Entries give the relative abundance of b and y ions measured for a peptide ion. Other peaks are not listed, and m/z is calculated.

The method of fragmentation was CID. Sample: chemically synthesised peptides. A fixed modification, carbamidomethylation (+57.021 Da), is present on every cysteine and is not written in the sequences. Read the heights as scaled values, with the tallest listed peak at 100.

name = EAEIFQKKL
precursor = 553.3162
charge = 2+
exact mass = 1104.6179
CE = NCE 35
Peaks
260.197: 25 = y2
330.130: 25 = b3
388.292: 33 = y3
453.276: 25 = y7(2+)
487.769: 100 = b8(2+)
488.795: 50 = y8(2+)
516.350: 17 = y4
663.419: 83 = y5
776.503: 33 = y6
846.436: 8 = b7

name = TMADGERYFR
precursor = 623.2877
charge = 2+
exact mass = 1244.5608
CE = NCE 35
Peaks
233.095: 2 = b2
322.187: 2 = y2
414.212: 100 = y6(2+)
419.159: 1 = b4
471.725: 3 = y7(2+)
485.251: 7 = y3
507.244: 4 = y8(2+)
572.764: 2 = y9(2+)
605.224: 5 = b6
641.352: 4 = y4
761.325: 2 = b7
827.416: 2 = y6
924.388: 2 = b8
1071.456: 6 = b9

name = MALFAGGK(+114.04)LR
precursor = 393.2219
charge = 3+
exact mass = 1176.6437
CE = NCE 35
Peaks
175.119: 16 = y1
203.085: 14 = b2
265.674: 3 = y3(2+)
288.203: 8 = y2
294.185: 5 = y4(2+)
316.169: 4 = b3
322.696: 11 = y5(2+)
358.214: 8 = y6(2+)
431.748: 32 = y7(2+)
463.237: 2 = b4
488.290: 66 = y8(2+)
523.809: 100 = y9(2+)
530.341: 3 = y3
534.274: 2 = b5
587.362: 4 = y4
644.384: 12 = y5
715.421: 12 = y6
862.489: 2 = y7

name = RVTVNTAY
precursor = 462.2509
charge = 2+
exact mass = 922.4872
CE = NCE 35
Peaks
182.081: 41 = y1
253.118: 4 = y2
336.195: 6 = b6(2+)
354.166: 4 = y3
371.714: 47 = b7(2+)
456.293: 1 = b4
570.336: 3 = b5
671.383: 10 = b6
742.421: 100 = b7

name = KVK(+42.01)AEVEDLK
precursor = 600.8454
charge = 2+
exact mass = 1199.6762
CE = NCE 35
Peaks
228.171: 2 = b2
260.197: 38 = y2
375.224: 7 = y3
398.276: 5 = b3
469.313: 3 = b4
471.251: 1 = b8(2+)
487.264: 3 = y8(2+)
504.266: 3 = y4
536.798: 9 = y9(2+)
697.424: 6 = b6
732.377: 5 = y6
803.415: 22 = y7
826.467: 9 = b7
941.494: 100 = b8
973.520: 28 = y8
1054.578: 18 = b9
1072.589: 22 = y9

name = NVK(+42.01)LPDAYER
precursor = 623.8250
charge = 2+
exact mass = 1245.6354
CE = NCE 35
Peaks
214.119: 4 = b2
304.162: 2 = y2
384.224: 44 = b3
467.225: 3 = y3
497.308: 44 = b4
517.269: 33 = y8(2+)
538.262: 3 = y4
566.803: 6 = y9(2+)
653.289: 2 = y5
750.342: 100 = y6
780.425: 1 = b7
863.426: 45 = y7
943.488: 2 = b8
1033.531: 33 = y8
1072.531: 1 = b9

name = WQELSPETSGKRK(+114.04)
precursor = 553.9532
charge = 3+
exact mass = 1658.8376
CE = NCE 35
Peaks
315.145: 7 = b2
395.730: 4 = y6(2+)
417.257: 1 = y2
444.188: 3 = b3
460.251: 2 = y7(2+)
508.778: 15 = y8(2+)
545.352: 5 = y3
602.373: 3 = y4
608.836: 16 = y10(2+)
673.357: 100 = y11(2+)
689.405: 5 = y5
700.352: 1 = b12(2+)
737.386: 18 = y12(2+)
790.453: 2 = y6

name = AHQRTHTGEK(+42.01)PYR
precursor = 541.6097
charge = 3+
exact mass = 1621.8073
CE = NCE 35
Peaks
175.119: 3 = y1
209.103: 34 = b2
247.135: 1 = b4(2+)
297.659: 1 = b5(2+)
303.174: 2 = y4(2+)
337.162: 5 = b3
338.182: 2 = y2
366.188: 19 = b6(2+)
367.695: 2 = y5(2+)
396.206: 2 = y6(2+)
416.712: 13 = b7(2+)
435.235: 24 = y3
445.223: 6 = b8(2+)
446.730: 22 = y7(2+)
493.263: 7 = b4
509.744: 16 = b9(2+)
515.259: 12 = y8(2+)
565.783: 4 = y9(2+)
594.311: 3 = b5
594.797: 21 = b10(2+)
605.341: 16 = y4
643.834: 20 = y10(2+)
707.863: 100 = y11(2+)
724.855: 6 = b12(2+)
731.370: 18 = b6
734.383: 10 = y5
776.392: 2 = y12(2+)
791.405: 29 = y6
892.452: 17 = y7

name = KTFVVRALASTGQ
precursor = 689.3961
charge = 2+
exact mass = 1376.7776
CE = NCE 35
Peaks
204.098: 7 = y2
230.150: 3 = b2
305.146: 12 = y3
377.218: 2 = b3
392.178: 23 = y4
401.750: 1 = b7(2+)
458.292: 7 = b8(2+)
463.215: 27 = y5
476.287: 7 = b4
493.811: 6 = b9(2+)
501.291: 1 = y10(2+)
537.327: 10 = b10(2+)
575.355: 13 = b5
576.299: 9 = y6
587.851: 32 = b11(2+)
616.362: 59 = b12(2+)
625.349: 13 = y12(2+)
647.336: 12 = y7
731.456: 17 = b6
802.493: 13 = b7
803.437: 34 = y8
902.505: 44 = y9
915.577: 100 = b8
986.615: 90 = b9
1001.574: 19 = y10
1073.647: 25 = b10
1148.642: 47 = y11
1174.694: 12 = b11
1231.716: 36 = b12
1249.690: 51 = y12

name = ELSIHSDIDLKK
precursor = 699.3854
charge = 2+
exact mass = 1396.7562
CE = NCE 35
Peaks
243.134: 5 = b2
275.208: 10 = y2
330.166: 5 = b3
388.292: 52 = y3
478.264: 24 = y8(2+)
503.319: 14 = y4
534.806: 19 = y9(2+)
562.285: 24 = b10(2+)
578.322: 81 = y10(2+)
580.309: 29 = b5
616.403: 48 = y5
626.333: 33 = b11(2+)
634.864: 52 = y11(2+)
667.341: 19 = b6
731.430: 14 = y6
782.368: 29 = b7
818.462: 76 = y7
895.452: 19 = b8
955.521: 100 = y8
1010.479: 71 = b9
1068.605: 10 = y9
1123.563: 43 = b10
1155.637: 14 = y10
1251.658: 33 = b11

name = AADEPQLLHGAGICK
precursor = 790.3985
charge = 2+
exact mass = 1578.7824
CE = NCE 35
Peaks
258.108: 3 = b3
307.143: 13 = y2
387.151: 4 = b4
420.228: 2 = y3
477.249: 13 = y4
484.204: 1 = b5
548.286: 8 = y5
580.788: 1 = b12(2+)
597.327: 100 = y11(2+)
605.308: 50 = y6
612.262: 3 = b6
637.330: 2 = b13(2+)
661.848: 29 = y12(2+)
717.346: 3 = b14(2+)
719.361: 28 = y13(2+)
725.346: 12 = b7
742.366: 67 = y7
754.880: 4 = y14(2+)
838.430: 15 = b8
855.451: 43 = y8
968.535: 20 = y9
975.489: 36 = b9
1032.511: 5 = b10
1096.593: 5 = y10
1103.548: 16 = b11
1160.569: 6 = b12
1193.646: 53 = y11
1273.654: 27 = b13
1433.684: 6 = b14

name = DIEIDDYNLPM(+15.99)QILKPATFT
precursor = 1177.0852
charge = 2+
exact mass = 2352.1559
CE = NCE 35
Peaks
358.161: 2 = b3
471.245: 2 = b4
536.271: 40 = y5
586.272: 3 = b5
664.366: 35 = y6
701.299: 4 = b6
777.451: 15 = y7
826.939: 1 = y14(2+)
864.362: 7 = b7
890.535: 9 = y8
909.453: 1 = b15(2+)
941.966: 1 = y16(2+)
957.979: 2 = b16(2+)
978.405: 12 = b8
993.498: 5 = b17(2+)
998.508: 9 = y17(2+)
1018.593: 4 = y9
1044.022: 11 = b18(2+)
1063.030: 6 = y18(2+)
1091.489: 64 = b9
1117.556: 22 = b19(2+)
1119.572: 4 = y19(2+)
1165.629: 1 = y10
1262.681: 100 = y11
1335.577: 2 = b11
1375.765: 14 = y12
1463.636: 4 = b12
1489.808: 12 = y13
1576.720: 13 = b13
1652.872: 3 = y14
1689.804: 25 = b14
1767.899: 3 = y15
1817.899: 32 = b15
1882.926: 2 = y16
1985.989: 2 = b17